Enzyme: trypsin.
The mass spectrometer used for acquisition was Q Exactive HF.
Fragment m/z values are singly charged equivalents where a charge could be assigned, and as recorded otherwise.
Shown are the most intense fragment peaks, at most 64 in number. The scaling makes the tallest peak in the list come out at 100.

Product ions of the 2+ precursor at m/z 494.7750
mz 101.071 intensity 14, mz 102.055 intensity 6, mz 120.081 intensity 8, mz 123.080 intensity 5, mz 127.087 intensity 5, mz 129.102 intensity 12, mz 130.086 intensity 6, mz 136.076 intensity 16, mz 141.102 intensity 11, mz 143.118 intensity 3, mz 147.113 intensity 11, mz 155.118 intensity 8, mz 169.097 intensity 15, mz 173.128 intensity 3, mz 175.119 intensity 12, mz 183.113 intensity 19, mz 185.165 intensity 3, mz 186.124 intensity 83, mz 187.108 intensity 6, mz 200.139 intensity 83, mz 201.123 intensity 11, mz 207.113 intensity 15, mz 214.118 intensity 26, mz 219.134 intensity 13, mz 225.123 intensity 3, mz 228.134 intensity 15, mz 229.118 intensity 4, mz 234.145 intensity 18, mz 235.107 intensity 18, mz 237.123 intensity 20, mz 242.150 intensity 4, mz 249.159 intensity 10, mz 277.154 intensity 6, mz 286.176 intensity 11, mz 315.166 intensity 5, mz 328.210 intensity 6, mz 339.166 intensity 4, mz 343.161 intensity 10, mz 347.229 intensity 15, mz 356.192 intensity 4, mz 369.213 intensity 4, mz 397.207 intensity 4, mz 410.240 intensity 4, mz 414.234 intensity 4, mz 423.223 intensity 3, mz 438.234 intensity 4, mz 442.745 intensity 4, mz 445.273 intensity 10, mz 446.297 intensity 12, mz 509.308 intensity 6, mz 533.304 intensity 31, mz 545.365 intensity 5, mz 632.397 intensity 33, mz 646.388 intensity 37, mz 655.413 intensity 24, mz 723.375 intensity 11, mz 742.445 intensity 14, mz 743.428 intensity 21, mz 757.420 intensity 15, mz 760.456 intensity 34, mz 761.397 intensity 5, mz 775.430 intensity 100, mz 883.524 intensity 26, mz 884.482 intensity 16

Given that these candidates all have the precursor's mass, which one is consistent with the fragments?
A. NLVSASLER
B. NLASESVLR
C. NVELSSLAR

Choose C, NVELSSLAR. b and y ions matched to peaks: 3 for A, 2 for B and 6 for C.

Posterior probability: 0.95
Annotated peaks: y(1) at 175.12, y(5) at 533.30, y(6) at 646.39, y(7) at 775.43, b(2) at 214.12, b(3) at 343.16, y(7)-H2O at 757.42, b(4)-H2O at 438.23, a(2) at 186.12, a(3) at 315.17, immonium E at 102.06